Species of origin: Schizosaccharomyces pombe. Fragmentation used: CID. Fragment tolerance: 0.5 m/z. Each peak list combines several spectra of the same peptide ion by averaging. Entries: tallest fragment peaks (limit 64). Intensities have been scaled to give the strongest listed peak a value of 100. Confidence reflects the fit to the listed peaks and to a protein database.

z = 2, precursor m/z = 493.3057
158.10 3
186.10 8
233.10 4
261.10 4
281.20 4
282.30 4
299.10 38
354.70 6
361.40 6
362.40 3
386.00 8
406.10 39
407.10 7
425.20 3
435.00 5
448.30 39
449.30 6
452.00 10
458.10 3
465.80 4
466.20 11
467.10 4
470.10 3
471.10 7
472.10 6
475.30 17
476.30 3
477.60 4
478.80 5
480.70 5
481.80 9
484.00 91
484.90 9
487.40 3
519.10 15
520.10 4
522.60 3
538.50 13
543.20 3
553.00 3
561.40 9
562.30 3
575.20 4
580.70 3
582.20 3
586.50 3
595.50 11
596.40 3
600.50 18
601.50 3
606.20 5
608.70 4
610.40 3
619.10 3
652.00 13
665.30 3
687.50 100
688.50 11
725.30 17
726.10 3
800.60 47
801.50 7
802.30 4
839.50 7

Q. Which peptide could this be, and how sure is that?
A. NAISGALLVK
Assignment confidence: near certain

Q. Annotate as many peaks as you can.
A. y7 = 687.50, precursor-H2O++ = 484.00, y8 = 800.60, b3 = 299.10, y6 = 600.50, y7 13C = 688.50, b2 = 186.10, y8 13C = 801.50, b9 = 839.50, b3-NH3 = 282.30, b3-H2O = 281.20, y6 13C = 601.50, a2 = 158.10, b5-H2O = 425.20, b7-NH3 = 610.40

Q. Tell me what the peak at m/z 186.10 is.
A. mz=186.10; ion=b2; description=the first 2 residues (NA), charge 1+

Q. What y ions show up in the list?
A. y6, y7 and y8.

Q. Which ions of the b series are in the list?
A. b2, b3 and b9.

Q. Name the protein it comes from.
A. Putative alpha,alpha-trehalose-phosphate synthase [UDP-forming] 100 kDa subunit (SPAC22F8.05, Q9UUI7), residues 210 to 219.